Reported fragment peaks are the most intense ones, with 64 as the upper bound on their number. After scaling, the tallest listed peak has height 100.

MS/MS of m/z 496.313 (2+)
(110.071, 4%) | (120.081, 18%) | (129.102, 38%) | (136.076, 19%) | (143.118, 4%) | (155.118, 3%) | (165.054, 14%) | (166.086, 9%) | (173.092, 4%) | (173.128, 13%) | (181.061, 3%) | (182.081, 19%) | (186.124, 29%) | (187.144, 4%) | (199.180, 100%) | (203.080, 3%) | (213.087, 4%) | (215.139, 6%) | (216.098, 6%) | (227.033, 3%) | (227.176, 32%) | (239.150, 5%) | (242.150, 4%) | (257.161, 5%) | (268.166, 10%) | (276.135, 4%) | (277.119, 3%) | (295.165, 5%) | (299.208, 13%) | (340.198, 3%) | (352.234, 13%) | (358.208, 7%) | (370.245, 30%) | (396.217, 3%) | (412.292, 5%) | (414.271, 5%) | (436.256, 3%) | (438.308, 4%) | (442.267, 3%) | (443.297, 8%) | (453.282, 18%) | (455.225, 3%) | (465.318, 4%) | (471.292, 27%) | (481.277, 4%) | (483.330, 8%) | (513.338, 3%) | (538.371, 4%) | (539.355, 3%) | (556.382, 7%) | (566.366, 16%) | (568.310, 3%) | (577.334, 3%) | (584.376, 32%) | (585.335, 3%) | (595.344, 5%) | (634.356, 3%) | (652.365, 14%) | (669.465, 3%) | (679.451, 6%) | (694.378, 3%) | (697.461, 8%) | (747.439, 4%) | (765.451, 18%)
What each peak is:
199.18 → a2
227.18 → b2
370.25 → int. LGKA
136.08 → immonium Y
182.08 → y1
765.45 → y7
652.37 → y6
299.21 → int. LGK
697.46 → b7
358.21 → int. GKAT
679.45 → b7-H2O
414.27 → int. KATL
412.29 → int. LLGK
595.34 → y5
295.17 → y2
257.16 → int. GKA
747.44 → y7-H2O
396.22 → y3
634.36 → y6-H2O
577.33 → y5-H2O
669.47 → a7
First choice: ILLGKATLY, near certain
Modified residues: none
Formula: C48H82N10O12
Monoisotopic mass: 990.6114 Da
Explained intensity: 46%
Cleavages seen: 6 of 8
Precursor neutral mass: 990.611 Da

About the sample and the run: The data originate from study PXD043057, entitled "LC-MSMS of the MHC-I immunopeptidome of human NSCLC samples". In terms of species, the sample is from Homo sapiens. Enzyme: none (no digestion step). Instrument of acquisition: orbitrap.